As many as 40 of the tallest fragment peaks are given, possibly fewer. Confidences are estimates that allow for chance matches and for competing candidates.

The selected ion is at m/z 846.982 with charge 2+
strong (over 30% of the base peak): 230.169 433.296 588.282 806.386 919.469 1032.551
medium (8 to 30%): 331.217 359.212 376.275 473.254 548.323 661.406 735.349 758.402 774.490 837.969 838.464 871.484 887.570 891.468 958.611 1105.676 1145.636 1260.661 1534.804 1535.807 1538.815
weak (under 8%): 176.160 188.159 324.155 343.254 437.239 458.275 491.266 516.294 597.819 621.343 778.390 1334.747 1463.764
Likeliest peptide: [TMT6plex]-ENDFALIIDGK[TMT6plex]
How sure: confident
Not ruled out: none in contention
PTMs: a TMT 6/10/11-plex tag on the N-terminus and a TMT 6/10/11-plex tag on K11 | Calculated mass: 1691.9500 Da | Matched intensity: 83% | Residues the ladder does not order: none
Marked peaks: 230.17 is tag ion | 331.22 is a1 | 359.21 is b1 | 376.28 is y1 | 433.30 is y2 | 473.25 is b2 | 548.32 is y3 | 588.28 is b3 | 661.41 is y4 | 735.35 is b4 | 774.49 is y5 | 778.39 is a5 | 806.39 is b5 | 837.97 is parent-H2O++ | 838.46 is parent-NH3++ | 887.57 is y6 | 891.47 is a6 | 919.47 is b6 | 958.61 is y7 | 1032.55 is b7 | 1105.68 is y8 | 1145.64 is b8 | 1260.66 is b9 | 1334.75 is y10

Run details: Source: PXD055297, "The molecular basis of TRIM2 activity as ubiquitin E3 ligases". The study's record names Homo sapiens and Mus musculus. Conditions of this sample: method: TMT isobaric labelling, high pH reversed-phase fractionation, nanoLC-MS/MS DDA; fraction: fraction 11. Peptides were generated by digestion with trypsin. Frag. method: HCD.